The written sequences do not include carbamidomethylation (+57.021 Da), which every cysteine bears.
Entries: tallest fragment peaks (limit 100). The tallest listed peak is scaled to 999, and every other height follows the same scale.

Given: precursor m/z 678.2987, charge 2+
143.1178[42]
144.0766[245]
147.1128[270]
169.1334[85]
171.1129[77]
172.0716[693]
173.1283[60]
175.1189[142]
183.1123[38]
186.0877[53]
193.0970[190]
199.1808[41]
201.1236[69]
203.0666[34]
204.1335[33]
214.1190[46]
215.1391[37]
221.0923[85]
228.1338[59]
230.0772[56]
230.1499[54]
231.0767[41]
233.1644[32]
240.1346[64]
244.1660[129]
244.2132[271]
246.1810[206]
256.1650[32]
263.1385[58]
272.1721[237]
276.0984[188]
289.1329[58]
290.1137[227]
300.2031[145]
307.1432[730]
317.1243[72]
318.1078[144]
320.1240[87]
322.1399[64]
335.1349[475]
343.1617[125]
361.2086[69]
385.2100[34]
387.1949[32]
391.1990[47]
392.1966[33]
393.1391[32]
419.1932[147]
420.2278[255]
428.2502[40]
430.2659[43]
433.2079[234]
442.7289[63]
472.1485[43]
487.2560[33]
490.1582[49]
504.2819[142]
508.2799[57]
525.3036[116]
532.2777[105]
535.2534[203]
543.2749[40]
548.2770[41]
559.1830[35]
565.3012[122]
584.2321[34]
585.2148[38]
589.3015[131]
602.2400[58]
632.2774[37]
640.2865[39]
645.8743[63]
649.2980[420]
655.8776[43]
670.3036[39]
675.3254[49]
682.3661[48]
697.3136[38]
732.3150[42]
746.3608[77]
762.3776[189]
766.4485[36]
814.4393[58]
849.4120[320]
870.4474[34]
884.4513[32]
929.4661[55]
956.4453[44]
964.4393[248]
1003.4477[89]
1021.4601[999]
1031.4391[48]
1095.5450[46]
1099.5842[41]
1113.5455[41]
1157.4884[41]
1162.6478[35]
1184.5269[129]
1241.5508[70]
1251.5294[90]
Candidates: {"NGYGDSINDICK": "high"}
Error: +0.4 ppm
Explained intensity: 58%
Backbone bonds with an ion: 11 of 11
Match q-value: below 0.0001
Taxon: Entamoeba histolytica
Measured neutral mass: 1354.583 Da
Order not fixed by the main ion series: none
Peak identities: 147.11 (y1); 307.14 (y2); 420.23 (y3); 535.25 (y4); 649.30 (y5); 762.38 (y6); 849.41 (y7); 964.44 (y8); 1021.46 (y9); 1184.53 (y10); 1241.55 (y11); 172.07 (b2); 335.13 (b3); 289.13 (y2-H2O); 290.11 (y2-NH3); 1003.45 (y9-H2O); 317.12 (b3-H2O); 318.11 (b3-NH3); 490.16 (b5-NH3); 1031.44 (b10-H2O); 144.08 (a2); 173.13 (SI-CO internal); 183.11 (SI-H2O internal); 193.10 (GY-CO internal); 201.12 (SI internal); 203.07 (DS internal); 221.09 (GY internal); 228.13 (IN internal); 230.08 (ND internal); 343.16 (IND internal); 393.14 (GYGD internal)

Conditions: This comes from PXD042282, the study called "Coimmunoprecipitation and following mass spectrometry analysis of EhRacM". The sample was prepared from Entamoeba histolytica HM-1:IMSS. Sample conditions: strain: HM-1:IMSS; material: trophozoites; genotype: HA-EhRacM overexpression; treatment: DSP crosslinking; medium: BIS medium; extract: anti-HA co-immunoprecipitation eluate. Proteins were digested with trypsin. The instrument was Orbitrap Fusion Lumos.